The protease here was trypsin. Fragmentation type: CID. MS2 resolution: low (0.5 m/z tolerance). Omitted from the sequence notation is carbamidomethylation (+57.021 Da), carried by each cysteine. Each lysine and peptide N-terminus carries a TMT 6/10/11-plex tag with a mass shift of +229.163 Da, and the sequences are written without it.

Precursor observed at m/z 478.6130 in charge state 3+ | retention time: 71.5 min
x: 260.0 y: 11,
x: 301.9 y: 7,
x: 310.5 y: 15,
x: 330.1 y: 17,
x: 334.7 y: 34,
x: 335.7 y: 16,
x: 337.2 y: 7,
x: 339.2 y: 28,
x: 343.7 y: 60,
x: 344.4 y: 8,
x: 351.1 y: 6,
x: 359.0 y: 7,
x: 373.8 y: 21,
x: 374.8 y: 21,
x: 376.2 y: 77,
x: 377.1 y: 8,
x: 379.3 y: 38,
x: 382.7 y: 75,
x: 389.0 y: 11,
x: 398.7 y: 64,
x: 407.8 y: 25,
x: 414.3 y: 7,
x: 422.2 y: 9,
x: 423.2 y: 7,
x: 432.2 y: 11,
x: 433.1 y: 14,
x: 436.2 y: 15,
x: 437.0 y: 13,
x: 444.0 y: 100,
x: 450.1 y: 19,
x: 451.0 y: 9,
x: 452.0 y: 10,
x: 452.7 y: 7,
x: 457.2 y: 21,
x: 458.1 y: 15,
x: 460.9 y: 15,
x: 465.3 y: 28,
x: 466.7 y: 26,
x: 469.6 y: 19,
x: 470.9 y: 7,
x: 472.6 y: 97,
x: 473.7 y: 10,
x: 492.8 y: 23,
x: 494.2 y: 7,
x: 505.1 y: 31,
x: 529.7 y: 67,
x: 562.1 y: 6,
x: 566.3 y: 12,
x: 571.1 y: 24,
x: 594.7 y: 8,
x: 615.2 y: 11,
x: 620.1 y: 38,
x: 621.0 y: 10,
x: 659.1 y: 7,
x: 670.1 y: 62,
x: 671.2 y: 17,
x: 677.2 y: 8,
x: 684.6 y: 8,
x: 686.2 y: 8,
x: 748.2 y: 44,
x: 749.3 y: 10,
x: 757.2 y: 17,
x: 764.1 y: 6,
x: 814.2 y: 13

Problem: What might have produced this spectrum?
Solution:
1) DLIVSGDEK | 0.99

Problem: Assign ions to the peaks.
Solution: prec-H2O^3 = 472.6; y1 = 376.2; y5^2 = 382.7; b8^2 = 529.7; b6-H2O^2 = 398.7; b4 = 670.1; b5^2 = 379.3; y3 = 620.1; y2 = 505.1; y4^2 = 339.2; b7^2 = 465.3; b6^2 = 407.8; b3 = 571.1; b4 13C = 671.2; b5 = 757.2; y3^2 = 310.5; b6 = 814.2; y6^2 = 432.2; y3 13C = 621.0; y4 = 677.2; y1 13C = 377.1; y1-NH3 = 359.0; y5 = 764.1

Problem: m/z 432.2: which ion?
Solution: The identity of the m/z 432.2 peak is y6^2: the last 6 residues (VSGDEK), charge 2+.

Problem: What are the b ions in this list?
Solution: b3, b4, b5, b6, b7 and b8.

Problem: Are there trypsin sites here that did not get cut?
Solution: Missed cleavages: none.

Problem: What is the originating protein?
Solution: Gem-associated protein 5 (Gemin5, Q8BX17), residues 123 to 131.